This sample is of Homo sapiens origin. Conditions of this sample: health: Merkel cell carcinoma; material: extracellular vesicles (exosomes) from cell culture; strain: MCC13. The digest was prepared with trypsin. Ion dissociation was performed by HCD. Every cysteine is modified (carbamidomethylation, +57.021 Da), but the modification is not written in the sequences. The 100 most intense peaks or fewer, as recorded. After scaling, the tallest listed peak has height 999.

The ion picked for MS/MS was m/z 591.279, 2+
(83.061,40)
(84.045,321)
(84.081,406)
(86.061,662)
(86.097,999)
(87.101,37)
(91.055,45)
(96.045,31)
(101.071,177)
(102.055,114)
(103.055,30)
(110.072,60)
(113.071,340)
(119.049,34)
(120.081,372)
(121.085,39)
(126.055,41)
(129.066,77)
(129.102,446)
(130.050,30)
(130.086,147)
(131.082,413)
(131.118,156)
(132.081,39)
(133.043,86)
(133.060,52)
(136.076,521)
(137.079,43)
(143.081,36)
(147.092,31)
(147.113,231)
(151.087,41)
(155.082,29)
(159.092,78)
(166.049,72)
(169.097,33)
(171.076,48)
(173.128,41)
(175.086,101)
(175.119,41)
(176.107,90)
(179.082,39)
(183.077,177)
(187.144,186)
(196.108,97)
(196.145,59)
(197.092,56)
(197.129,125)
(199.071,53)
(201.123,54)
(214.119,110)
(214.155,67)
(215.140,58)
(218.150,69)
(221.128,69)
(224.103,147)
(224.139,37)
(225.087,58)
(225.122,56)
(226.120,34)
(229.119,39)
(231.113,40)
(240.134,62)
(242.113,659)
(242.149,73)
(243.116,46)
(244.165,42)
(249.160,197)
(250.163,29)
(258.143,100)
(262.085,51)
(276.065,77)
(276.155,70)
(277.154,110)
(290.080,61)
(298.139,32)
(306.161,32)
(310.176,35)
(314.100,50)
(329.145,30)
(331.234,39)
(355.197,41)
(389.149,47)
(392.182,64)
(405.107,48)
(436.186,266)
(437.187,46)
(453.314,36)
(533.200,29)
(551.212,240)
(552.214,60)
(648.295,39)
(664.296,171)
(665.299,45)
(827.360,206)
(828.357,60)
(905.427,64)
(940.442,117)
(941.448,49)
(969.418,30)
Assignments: immonium E-H2O at 84.045, immonium K-NH3 at 84.081, a1 at 86.061, immonium L/I at 86.097, immonium L/I iso1 at 87.101, immonium Q at 101.071, immonium E at 102.055, y1-H2O at 129.102, y1-NH3 at 130.086, immonium C(cam) at 133.043, immonium Y at 136.076, immonium Y iso1 at 137.079, y1 at 147.113, ID-CO internal at 201.123, a2 at 214.119, QL-CO internal at 214.155, b2-H2O at 224.103, b2-NH3 at 225.087, ID internal at 229.119, b2 at 242.113, QL internal at 242.149, b2 iso1 at 243.116, LY-CO internal at 249.160, LY-CO internal iso1 at 250.163, y2-H2O at 258.143, CE-CO internal at 262.085, DC internal at 276.065, y2 at 276.155, LY internal at 277.154, CE internal at 290.080, b3 at 355.197, IDC internal at 389.149, YID internal at 392.182, DCE internal at 405.107, y3 at 436.186, y3 iso1 at 437.187, y4-H2O at 533.200, y4 at 551.212, YIDC internal at 552.214, y5 at 664.296, y5 iso1 at 665.299, y6 at 827.360, y6 iso1 at 828.357, y7 at 940.442, y7 iso1 at 941.448
Proposed peptide: [+42.0106]-AQLYIDCEK (high)
Modified residues: acetylation on the N-terminus; Formula: C51H80N12O18S; Monoisotopic mass: 1180.5434 Da; Bonds covered: 7 of 8; Protein: Thrombospondin-1 (THBS1, P07996); Neutral mass: 1180.543 Da; Order not shown by the fragments: A1-Q2